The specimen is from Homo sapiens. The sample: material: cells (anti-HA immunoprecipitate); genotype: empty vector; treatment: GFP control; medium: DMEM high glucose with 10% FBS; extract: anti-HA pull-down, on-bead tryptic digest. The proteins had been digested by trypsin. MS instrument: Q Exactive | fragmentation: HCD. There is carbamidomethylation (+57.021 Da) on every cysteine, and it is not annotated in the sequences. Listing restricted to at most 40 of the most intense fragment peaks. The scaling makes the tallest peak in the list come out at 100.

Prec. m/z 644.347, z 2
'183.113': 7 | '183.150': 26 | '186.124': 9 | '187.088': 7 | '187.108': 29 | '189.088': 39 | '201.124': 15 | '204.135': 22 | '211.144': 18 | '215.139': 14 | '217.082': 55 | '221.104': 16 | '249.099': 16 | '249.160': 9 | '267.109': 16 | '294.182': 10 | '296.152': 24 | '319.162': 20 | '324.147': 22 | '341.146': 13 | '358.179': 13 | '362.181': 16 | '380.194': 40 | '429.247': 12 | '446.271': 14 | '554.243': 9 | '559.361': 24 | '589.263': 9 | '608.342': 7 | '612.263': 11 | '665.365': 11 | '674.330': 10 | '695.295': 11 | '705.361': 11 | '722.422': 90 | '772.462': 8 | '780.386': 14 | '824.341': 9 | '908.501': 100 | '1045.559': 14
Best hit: LEHWYITGLR
P(correct): 0.99
Other possibilities: none close
Calculated mass: 1286.6772 Da; From protein: Intermembrane lipid transfer protein VPS13C (VPS13C, Q709C8); Protein positions: 579-588; Organism: Homo sapiens; Observed mass: 1286.679 Da
Labelled peaks:
a2: 215.139
b3-H2O: 362.181
b3: 380.194
y4-NH3: 429.247
y4: 446.271
y5: 559.361
y6: 722.422
y7: 908.501
y8: 1045.559